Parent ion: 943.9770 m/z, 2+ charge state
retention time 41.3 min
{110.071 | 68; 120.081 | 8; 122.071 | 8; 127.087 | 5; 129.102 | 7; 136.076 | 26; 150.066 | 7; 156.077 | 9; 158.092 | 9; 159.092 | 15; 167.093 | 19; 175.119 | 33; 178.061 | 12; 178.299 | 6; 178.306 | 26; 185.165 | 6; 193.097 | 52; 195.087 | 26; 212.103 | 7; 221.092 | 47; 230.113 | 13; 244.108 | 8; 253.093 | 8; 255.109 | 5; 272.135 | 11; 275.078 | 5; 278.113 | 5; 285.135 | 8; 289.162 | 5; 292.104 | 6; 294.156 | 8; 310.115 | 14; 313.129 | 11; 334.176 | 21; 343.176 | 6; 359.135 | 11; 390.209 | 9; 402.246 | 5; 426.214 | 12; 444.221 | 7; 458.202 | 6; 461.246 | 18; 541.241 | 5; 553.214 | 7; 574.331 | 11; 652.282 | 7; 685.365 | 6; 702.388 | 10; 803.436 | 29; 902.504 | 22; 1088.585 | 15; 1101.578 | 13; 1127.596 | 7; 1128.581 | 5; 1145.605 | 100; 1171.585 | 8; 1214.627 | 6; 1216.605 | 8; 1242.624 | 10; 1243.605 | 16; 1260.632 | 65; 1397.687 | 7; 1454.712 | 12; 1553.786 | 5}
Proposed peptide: GYLVGHN[Deamidated]GWVTQIATNR
Estimated confidence: 99%
Runners-up: none found
Mods: deamidation on N7 | Chemical formula: C84H127N25O25 | Precursor error: -2.1 ppm | Bonds covered: 15 of 16 | Protein: Small ribosomal subunit protein RACK1 (O3P69_009504, A0A068CA57) | Protein positions: 9-25 | Organism: Scylla paramamosain
Marked peaks: 110.071: imm(H); 136.076: imm(Y); 158.092: y1-NH3; 159.092: imm(W); 167.093: GH-CO internal; 175.119: y1; 193.097: a2; 195.087: GH internal; 212.103: TQ-H2O internal; 221.092: b2; 230.113: TQ internal; 244.108: GW internal; 253.093: HN[Deamidated] internal; 272.135: y2-NH3; 289.162: y2; 294.156: VGH internal; 310.115: GHN[Deamidated] internal; 334.176: b3; 343.176: GWV internal; 359.135: N[Deamidated]GW internal; 390.209: y3; 444.221: y4-NH3; 458.202: N[Deamidated]GWV internal; 461.246: y4; 574.331: y5; 685.365: y6-NH3; 702.388: y6; 803.436: y7; 902.504: y8; 1088.585: y9; 1127.596: y10-H2O; 1128.581: y10-NH3; 1145.605: y10; 1242.624: y11-H2O; 1243.605: y11-NH3; 1260.632: y11; 1397.687: y12; 1454.712: y13; 1553.786: y14

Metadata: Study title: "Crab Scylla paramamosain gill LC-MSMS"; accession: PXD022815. The biological source of the sample is Scylla paramamosain. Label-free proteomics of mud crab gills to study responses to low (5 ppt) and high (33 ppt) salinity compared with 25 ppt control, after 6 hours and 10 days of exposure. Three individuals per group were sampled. Proteolysis was carried out with trypsin. Mass spectrometer Orbitrap Fusion Lumos, fragmentation HCD.